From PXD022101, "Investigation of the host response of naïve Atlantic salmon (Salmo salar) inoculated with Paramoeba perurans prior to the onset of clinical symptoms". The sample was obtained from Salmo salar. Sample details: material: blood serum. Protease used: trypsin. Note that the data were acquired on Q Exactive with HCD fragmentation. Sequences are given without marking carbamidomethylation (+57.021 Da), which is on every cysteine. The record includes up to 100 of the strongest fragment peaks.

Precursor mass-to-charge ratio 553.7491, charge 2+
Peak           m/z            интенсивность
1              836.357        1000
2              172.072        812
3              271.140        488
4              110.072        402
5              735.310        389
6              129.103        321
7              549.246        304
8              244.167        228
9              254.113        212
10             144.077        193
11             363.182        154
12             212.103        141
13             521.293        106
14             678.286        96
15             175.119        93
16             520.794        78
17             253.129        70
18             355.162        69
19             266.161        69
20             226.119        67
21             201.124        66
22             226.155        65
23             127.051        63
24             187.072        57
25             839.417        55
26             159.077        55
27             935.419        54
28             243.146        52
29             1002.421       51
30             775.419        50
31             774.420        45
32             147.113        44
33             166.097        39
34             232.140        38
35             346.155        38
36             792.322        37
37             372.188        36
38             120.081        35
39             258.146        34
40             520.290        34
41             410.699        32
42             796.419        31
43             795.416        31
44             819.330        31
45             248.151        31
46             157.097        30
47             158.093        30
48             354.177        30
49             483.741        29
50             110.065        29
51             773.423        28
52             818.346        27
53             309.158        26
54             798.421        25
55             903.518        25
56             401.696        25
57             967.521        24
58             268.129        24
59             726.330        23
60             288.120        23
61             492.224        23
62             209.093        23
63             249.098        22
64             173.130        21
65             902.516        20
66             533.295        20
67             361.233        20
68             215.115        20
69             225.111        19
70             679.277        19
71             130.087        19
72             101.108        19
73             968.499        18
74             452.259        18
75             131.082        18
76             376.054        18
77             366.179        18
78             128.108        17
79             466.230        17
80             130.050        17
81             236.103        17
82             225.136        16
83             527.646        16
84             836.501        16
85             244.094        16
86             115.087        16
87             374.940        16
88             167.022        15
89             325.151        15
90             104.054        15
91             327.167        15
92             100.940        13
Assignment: NGVTGEGEMGR, 99%
Mods: none
Molecular formula: C42H71N15O18S
Mass error: +1.3 ppm
Intensity explained: 67%
Backbone bonds with an ion: 9 of 10
Observed mass: 1105.484 Da
Ions assigned: 175.119 y(1), 232.140 y(2), 363.182 y(3), 492.224 y(4), 549.246 y(5), 678.286 y(6), 735.310 y(7), 836.357 y(8), 935.419 y(9), 172.072 b(2), 271.140 b(3), 372.188 b(4), 158.093 y(1)-17, 215.115 y(2)-17, 346.155 y(3)-17, 818.346 y(8)-18, 819.330 y(8)-17, 253.129 b(3)-18, 254.113 b(3)-17, 354.177 b(4)-18, 355.162 b(4)-17, 144.077 a(2), 243.146 a(3), 129.103 internal GV-28, 131.082 internal TG-28, 157.097 internal GV, 159.077 internal TG, 173.130 internal VT-28, 187.072 internal GE, 201.124 internal VT, 244.094 internal GEG, 258.146 internal GVT, 288.120 internal TGE, 104.054 M immonium